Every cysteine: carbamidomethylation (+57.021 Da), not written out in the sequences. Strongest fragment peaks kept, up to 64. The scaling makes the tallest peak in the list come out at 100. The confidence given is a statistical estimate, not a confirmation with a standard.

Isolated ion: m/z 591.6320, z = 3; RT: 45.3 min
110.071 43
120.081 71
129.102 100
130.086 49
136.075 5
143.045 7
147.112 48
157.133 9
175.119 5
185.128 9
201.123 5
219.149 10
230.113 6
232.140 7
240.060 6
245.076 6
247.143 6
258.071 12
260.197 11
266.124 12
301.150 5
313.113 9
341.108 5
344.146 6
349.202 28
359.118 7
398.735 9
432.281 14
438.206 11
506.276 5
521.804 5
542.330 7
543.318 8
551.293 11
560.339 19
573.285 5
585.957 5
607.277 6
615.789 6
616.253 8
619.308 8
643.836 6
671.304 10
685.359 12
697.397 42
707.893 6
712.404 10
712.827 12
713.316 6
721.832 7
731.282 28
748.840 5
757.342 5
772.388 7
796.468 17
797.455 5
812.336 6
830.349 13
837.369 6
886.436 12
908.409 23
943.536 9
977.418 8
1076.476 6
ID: (+27.99)-NDTKEDVFVHQTAIK - fairly high
Calculated monoisotopic mass: 1771.8741 Da
Matched intensity: 84%
Cleavages seen: 14 of 14
Residues the ladder does not order: none
Annotated peaks:
147.112  y1
260.197  y2
432.281  y4
560.339  y5
697.397  y6
349.202  y6++
796.468  y7
398.735  y7++
943.536  y8
521.804  y9++
643.836  y11++
707.893  y12++
143.045  b1
258.071  b2
359.118  b3
616.253  b5
731.282  b6
830.349  b7
977.418  b8
1076.476  b9
607.277  b10++
671.304  b11++
721.832  b12++
757.342  b13++
129.102  y1-H2O
130.086  y1-NH3
542.330  y5-H2O
543.318  y5-NH3
240.060  b2-H2O
341.108  b3-H2O
812.336  b7-H2O
712.827  b12-H2O++
713.316  b12-NH3++
748.840  b13-NH3++
585.957  prec-NH3+++
157.133  internal-AI-CO
185.128  internal-AI
219.149  internal-VF-CO
230.113  internal-QT
245.076  internal-ED
247.143  internal-VF
266.124  internal-HQ
301.150  internal-QTA
344.146  internal-EDV
438.206  internal-HQTA
110.071  immonium H
120.081  immonium F

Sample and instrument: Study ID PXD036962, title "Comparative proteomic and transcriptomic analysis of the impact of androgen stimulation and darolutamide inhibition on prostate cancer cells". In terms of species, the sample is from Homo sapiens. The digest was prepared with trypsin. Setup: Q Exactive Plus, HCD.